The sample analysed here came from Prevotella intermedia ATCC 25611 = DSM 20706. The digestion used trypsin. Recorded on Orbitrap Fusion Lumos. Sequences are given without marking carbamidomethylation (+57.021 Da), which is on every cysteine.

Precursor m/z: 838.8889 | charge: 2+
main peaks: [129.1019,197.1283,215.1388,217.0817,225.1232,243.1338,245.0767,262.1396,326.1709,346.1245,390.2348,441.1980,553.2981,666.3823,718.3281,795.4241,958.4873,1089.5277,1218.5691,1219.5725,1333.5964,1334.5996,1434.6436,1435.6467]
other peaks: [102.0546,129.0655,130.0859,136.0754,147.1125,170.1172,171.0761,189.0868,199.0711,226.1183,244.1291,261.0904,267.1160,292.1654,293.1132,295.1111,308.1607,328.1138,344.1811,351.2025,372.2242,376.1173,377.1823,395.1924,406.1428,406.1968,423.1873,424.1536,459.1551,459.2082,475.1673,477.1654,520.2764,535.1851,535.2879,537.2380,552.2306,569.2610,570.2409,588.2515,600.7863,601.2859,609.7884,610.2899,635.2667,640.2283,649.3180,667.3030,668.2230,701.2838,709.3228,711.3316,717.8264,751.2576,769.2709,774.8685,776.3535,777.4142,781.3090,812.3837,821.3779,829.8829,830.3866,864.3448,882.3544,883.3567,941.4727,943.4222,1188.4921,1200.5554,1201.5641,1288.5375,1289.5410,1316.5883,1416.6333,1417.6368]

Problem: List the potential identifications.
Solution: EITDEMYELYKDK 0.99

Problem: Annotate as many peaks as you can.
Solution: [(102.0546, "a1"), (129.1019, "y1-18"), (130.0859, "y1-17"), (136.0754, "imm Y"), (147.1125, "y1"), (189.0868, "internal TD-28"), (199.0711, "internal TD-18"), (215.1388, "a2"), (217.0817, "internal TD"), (225.1232, "b2-18"), (243.1338, "b2"), (244.1291, "y2-18"), (245.0767, "internal DE"), (261.0904, "internal EM"), (262.1396, "y2"), (267.1160, "internal MY-28"), (292.1654, "internal YK"), (293.1132, "internal YE"), (295.1111, "internal MY"), (326.1709, "b3-18"), (328.1138, "internal TDE-18"), (344.1811, "b3"), (346.1245, "internal TDE"), (372.2242, "y3-18"), (376.1173, "internal DEM"), (390.2348, "y3"), (406.1428, "internal EMY-18"), (406.1968, "internal YEL"), (424.1536, "internal EMY"), (441.1980, "b4-18"), (459.2082, "b4"), (477.1654, "internal TDEM"), (520.2764, "internal LYKD"), (535.2879, "y4-18"), (537.2380, "internal MYEL"), (553.2981, "y4"), (569.2610, "internal YELY"), (570.2409, "b5-18"), (588.2515, "b5"), (600.7863, "y9-18^2+"), (601.2859, "y9-18^2+ isotope"), (609.7884, "y9^2+"), (610.2899, "y9^2+ isotope"), (666.3823, "y5"), (667.3030, "y10^2+"), (701.2838, "b6-18"), (717.8264, "y11^2+"), (718.3281, "y11^2+ isotope"), (777.4142, "y6-18"), (795.4241, "y6"), (829.8829, "prec-18^2+"), (830.3866, "prec-18^2+ isotope"), (864.3448, "b7-18"), (882.3544, "b7"), (883.3567, "b7 isotope"), (958.4873, "y7"), (1089.5277, "y8"), (1200.5554, "y9-18"), (1201.5641, "y9-18 isotope"), (1218.5691, "y9"), (1219.5725, "y9 isotope"), (1333.5964, "y10"), (1334.5996, "y10 isotope"), (1416.6333, "y11-18"), (1417.6368, "y11-18 isotope"), (1434.6436, "y11"), (1435.6467, "y11 isotope")]

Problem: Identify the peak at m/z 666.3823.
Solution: The peak at m/z 666.3823 is y5: the last 5 residues (LYKDK), charge 1+.

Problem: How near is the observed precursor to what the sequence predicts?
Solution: By calculation the m/z is 838.8898, which means an error of -1.1 ppm.

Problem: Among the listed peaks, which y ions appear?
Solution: y1, y2, y3, y4, y5, y6, y7, y8, y9, y10 and y11.